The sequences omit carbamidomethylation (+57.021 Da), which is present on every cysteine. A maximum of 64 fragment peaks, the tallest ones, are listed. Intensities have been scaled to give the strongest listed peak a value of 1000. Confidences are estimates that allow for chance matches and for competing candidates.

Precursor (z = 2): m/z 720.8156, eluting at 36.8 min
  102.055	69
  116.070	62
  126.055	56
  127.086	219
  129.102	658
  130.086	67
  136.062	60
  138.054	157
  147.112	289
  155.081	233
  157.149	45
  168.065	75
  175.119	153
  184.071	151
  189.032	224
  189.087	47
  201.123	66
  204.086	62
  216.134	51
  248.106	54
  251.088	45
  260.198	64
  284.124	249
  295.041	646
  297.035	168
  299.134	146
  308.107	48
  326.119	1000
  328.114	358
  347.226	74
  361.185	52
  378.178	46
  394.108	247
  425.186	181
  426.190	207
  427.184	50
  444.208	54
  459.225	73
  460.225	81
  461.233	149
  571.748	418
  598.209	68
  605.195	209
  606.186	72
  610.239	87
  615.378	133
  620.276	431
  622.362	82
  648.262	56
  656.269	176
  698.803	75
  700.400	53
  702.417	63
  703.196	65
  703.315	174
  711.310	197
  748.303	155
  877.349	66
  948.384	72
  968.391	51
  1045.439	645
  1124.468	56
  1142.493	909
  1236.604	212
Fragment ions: y1 +R = 175.119 | y3 +GE = 361.185 | y6 +EEE = 748.303 | y7 +E = 877.349 | y8 +A = 948.384 | y9 +P = 1045.439 | y10 +P = 1142.493 | y10^2 = 571.748 | y11^2 +P = 620.276 | b4 = 299.134 | y10-18 = 1124.468 | b3-18 = 184.071 | b5-18 = 378.178 | int PAEE = 427.184 | immonium E = 102.055
Possible peptides:
1) GSGPPPAEEEEGER [0.99]
Chemical formula: C58H89N17O26 | Calculated monoisotopic mass: 1439.6165 Da | Explained intensity: 30% | Neutral mass: 1439.617 Da | Residues the ladder does not order: G1-G3, G12-E13

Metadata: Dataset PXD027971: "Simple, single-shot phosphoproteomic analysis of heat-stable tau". Species in the dataset: Macaca mulatta and Rattus norvegicus. Conditions of this sample: material: dorsolateral prefrontal cortex; time: 28.6 years of age; age group: aged; extract: heat-stable fraction, total lysate (unenriched). The proteins had been digested by trypsin. For these measurements the instrument was Q Exactive.